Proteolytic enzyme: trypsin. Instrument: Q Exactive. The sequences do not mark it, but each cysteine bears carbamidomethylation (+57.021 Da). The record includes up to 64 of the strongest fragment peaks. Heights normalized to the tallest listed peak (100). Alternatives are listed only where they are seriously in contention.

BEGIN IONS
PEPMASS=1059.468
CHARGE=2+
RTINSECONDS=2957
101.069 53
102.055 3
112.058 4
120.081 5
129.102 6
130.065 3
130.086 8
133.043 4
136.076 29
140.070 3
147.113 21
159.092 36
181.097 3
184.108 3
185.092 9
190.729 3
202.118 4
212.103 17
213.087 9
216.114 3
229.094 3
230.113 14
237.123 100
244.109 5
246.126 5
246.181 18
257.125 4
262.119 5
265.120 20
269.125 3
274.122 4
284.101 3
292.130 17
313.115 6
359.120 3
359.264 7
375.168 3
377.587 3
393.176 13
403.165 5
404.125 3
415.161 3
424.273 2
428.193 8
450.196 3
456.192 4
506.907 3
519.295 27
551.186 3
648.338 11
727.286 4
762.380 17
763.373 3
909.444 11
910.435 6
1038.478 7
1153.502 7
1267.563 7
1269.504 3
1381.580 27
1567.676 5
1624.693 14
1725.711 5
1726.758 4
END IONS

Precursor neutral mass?
2116.921 Da, which is the difference m/z − 1.00728 multiplied by 2.

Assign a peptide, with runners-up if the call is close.
TYQTGWNNDEFNECIVK
Confidence in the match: firm

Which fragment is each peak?
E immonium: 102.055
F immonium: 120.081
y1-H2O: 129.102
y1-NH3: 130.086
C(cam) immonium: 133.043
Y immonium: 136.076
y1: 147.113
W immonium: 159.092
QT-CO internal: 202.118
QT-H2O internal: 212.103
GW-CO internal: 216.114
NN internal: 229.094
QT internal: 230.113
a2: 237.123
GW internal: 244.109
CI-CO internal: 246.126
y2: 246.181
FN internal: 262.119
b2: 265.120
CI internal: 274.122
YQ internal: 292.130
NDE internal: 359.120
y3: 359.264
b3-H2O: 375.168
b3: 393.176
ECI internal: 403.165
NEC internal: 404.125
YQTG internal: 450.196
y4: 519.295
y5: 648.338
y6: 762.380
y7: 909.444
y8: 1038.478
y9: 1153.502
y10: 1267.563
y11: 1381.580
y12: 1567.676
y13: 1624.693

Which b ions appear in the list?
b2 and b3.

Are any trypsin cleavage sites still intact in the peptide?
The peptide contains none.

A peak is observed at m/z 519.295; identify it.
The signal at m/z 519.295 is annotated y4: the last 4 residues (CIVK), charge 1+.

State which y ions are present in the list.
y1, y2, y3, y4, y5, y6, y7, y8, y9, y10, y11, y12 and y13.